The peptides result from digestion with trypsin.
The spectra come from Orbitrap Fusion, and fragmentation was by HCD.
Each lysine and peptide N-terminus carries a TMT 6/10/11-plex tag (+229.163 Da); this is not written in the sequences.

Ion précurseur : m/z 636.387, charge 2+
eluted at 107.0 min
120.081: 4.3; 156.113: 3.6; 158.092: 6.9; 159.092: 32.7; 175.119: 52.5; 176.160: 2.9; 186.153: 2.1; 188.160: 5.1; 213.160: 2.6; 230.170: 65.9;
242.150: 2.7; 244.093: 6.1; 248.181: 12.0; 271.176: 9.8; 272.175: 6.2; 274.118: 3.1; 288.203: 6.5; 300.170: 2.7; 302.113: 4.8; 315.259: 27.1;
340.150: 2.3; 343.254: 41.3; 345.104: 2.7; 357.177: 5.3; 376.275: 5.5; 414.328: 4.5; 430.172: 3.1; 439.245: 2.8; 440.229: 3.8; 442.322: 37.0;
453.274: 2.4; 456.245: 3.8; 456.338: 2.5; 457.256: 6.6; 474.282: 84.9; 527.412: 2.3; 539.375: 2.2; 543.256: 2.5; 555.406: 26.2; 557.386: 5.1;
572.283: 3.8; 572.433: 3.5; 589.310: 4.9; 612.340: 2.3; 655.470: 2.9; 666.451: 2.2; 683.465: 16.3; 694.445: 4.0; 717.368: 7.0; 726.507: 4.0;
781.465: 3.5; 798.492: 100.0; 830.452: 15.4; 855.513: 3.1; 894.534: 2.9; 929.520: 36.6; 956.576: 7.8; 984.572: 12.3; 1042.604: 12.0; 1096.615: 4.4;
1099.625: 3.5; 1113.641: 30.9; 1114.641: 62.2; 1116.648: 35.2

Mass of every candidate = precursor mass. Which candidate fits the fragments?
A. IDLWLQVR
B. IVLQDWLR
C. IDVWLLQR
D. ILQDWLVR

Choice B (IVLQDWLR). Matches among the b and y ions: 3 for A, 13 for B, 3 for C and 4 for D.

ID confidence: 99%
Interpreted peaks:
158.092  y1-NH3
159.092  immonium W
175.119  y1
213.160  internal-VL
230.170  tag ion
242.150  internal-LQ
244.093  internal-QD
271.176  y2-NH3
272.175  internal-WL-CO
274.118  internal-DW-CO
288.203  y2
300.170  internal-WL
302.113  internal-DW
315.259  a1
343.254  b1
357.177  internal-LQD
414.328  a2
430.172  internal-QDW
442.322  b2
456.245  internal-VLQD
457.256  y3-NH3
474.282  y3
527.412  a3
543.256  internal-LQDW
555.406  b3
572.283  y4-NH3
589.310  y4
655.470  a4
683.465  b4
717.368  y5
781.465  b5-NH3
798.492  b5
830.452  y6
929.520  y7
956.576  a6
984.572  b6